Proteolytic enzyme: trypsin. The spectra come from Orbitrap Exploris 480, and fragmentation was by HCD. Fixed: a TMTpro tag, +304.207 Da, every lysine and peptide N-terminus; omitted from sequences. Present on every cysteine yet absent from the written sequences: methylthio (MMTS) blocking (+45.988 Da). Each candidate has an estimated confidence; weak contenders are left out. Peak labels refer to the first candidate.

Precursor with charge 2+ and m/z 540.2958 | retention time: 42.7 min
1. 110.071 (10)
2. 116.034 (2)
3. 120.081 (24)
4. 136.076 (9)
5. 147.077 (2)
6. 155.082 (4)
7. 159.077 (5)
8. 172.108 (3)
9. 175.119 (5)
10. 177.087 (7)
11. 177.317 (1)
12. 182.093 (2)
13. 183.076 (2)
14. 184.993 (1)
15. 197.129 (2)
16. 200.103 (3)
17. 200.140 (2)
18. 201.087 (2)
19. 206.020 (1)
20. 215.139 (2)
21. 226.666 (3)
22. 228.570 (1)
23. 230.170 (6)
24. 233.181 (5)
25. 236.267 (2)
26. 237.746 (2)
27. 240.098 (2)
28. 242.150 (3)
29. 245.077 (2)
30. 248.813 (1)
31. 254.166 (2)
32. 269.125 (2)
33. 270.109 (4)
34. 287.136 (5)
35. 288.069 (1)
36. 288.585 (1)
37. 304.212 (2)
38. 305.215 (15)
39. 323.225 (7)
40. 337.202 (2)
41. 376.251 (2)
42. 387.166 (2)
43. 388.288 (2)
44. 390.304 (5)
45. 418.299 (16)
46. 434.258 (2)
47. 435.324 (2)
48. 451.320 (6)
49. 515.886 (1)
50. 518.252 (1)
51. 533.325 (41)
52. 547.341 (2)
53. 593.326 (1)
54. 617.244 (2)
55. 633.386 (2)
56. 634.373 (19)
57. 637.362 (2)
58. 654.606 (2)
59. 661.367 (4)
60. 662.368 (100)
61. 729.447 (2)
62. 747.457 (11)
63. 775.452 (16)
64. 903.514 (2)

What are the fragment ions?
177.087 y2; 418.299 b1; 533.325 b2; 662.368 b3; 775.452 b4; 903.514 b5; 159.077 y2-H2O; 287.136 y3-H2O; 390.304 a1; 634.373 a3; 747.457 a4; 172.108 internal QA-CO; 200.103 internal QA; 242.150 internal LQ; 245.077 internal DE; 305.215 tag ion

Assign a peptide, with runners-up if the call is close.
LDELQAS
P(correct): 85%
Alternatives: anything else (confidence 15%)

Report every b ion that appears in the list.
b1, b2, b3, b4 and b5.